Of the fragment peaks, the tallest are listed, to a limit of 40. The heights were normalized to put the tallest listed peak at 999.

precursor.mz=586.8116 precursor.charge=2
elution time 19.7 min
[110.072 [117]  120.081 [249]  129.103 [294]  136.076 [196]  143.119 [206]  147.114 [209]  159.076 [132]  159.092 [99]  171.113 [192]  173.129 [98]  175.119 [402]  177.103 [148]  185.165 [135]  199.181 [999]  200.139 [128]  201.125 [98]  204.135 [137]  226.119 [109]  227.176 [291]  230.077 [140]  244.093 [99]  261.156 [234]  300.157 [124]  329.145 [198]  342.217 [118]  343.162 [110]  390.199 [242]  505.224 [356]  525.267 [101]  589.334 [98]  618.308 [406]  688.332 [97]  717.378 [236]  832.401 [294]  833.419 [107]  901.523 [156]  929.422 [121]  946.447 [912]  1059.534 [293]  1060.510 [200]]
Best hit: ILNDVLDEGGK - 99%
PTMs: none; Elemental formula: C50H85N13O19; Precursor error: +0.2 ppm; Explained intensity: 63%; Bond coverage: 10 of 10
Annotated peaks: y1 147.11, y2 204.14, y3 261.16, y4 390.20, y5 505.22, y6 618.31, y7 717.38, y8 832.40, y9 946.45, y10 1059.53, b2 227.18, y1-H2O 129.10, y9-NH3 929.42, a2 199.18, ND internal 230.08, EGG internal 244.09, NDV internal 329.15, LND internal 343.16

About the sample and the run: Proteins were subjected to digestion with trypsin. The instrument in this experiment was Q Exactive HF; ions were fragmented by HCD.